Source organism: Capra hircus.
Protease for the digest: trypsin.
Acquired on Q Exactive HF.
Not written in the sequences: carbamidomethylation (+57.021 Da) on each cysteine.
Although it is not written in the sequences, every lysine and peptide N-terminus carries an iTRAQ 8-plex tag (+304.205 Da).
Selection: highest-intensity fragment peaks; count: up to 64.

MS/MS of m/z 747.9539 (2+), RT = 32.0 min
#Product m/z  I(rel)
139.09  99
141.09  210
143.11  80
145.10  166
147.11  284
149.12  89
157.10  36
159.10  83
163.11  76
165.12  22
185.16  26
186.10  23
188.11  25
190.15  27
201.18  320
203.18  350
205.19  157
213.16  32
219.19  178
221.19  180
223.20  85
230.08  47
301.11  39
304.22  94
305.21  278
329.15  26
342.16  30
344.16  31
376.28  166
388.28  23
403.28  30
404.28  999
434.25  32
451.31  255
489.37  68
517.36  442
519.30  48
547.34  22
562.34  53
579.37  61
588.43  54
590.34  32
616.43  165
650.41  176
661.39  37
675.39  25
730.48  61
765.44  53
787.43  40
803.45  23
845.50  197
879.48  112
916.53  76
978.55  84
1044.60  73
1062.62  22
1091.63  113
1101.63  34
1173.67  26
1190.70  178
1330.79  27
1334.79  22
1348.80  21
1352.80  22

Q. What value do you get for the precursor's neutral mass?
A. Using (m/z − 1.00728) × 2, the mass is 1493.893 Da.

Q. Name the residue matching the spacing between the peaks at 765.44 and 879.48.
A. It works out to 114.04, which fits asparagine (N) (residue mass 114.04).

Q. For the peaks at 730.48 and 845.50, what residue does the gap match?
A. A gap of 115.02 fits aspartate (D), residue mass 115.03.

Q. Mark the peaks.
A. y1 451.31, y2 579.37, y3 650.41, y4 765.44, y5 879.48, y6 978.55, y7 1091.63, b1 404.28, b2 517.36, b3 616.43, b4 730.48, b5 845.50, b6 916.53, b7 1044.60, y2-17 562.34, a1 376.28, a2 489.37, a3 588.43, internal LV-28 185.16, internal LV 213.16, internal ND 230.08, internal NDA 301.11, internal VND 329.15, cleaved tag 305.21

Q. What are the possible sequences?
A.
1) VLVNDAQK (0.99)

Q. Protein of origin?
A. Transcription intermediary factor 1-beta (TRIM28, A0A452ECK7), residues 315 to 322; the same sequence is also encoded elsewhere (other genes: 2).

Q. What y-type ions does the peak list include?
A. y1, y2, y3, y4, y5, y6 and y7.